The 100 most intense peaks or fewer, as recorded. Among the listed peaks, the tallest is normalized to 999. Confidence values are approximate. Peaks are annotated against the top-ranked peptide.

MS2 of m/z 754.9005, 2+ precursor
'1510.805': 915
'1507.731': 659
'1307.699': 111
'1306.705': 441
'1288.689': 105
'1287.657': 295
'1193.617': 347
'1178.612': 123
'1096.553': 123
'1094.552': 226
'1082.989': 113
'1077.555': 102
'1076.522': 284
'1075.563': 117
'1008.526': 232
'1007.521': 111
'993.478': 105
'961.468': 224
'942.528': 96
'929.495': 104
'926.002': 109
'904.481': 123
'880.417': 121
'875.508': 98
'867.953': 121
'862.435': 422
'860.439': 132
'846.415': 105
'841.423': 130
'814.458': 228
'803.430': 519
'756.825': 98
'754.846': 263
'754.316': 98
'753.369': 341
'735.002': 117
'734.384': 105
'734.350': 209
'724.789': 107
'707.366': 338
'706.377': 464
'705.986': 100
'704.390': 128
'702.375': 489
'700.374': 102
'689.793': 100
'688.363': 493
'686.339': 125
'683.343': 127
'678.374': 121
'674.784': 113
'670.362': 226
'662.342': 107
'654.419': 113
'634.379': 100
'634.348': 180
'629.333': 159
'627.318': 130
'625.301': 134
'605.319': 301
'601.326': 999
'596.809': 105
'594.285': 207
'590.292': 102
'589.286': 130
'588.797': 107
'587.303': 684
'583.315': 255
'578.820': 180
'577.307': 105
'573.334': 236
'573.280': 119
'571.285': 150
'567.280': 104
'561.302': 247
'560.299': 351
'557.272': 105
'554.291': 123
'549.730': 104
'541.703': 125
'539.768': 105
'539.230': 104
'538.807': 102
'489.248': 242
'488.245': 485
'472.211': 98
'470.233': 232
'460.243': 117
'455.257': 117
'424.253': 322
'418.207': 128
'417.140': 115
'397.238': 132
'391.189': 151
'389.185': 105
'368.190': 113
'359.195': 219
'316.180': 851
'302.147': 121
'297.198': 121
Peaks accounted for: y9 904.481, b7 706.377, b8 803.430, b9 860.439, b10 1007.521, b11 1094.552, b12 1193.617, b13 1306.705, y4-18 397.238, b5-18 424.253, b7-18 688.363, b13-18 1288.689, internal-PGF 302.147, internal-PGFS 389.185, b13 M+1 1307.699
Top candidate: TIGGLYTPGFSVLPS 0.99
Elemental formula: C71H109N15O21; Theoretical neutral mass: 1507.7922 Da; Bonds covered: 8 of 14; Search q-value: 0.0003; Neutral mass: 1507.786 Da

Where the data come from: enzyme=trypsin.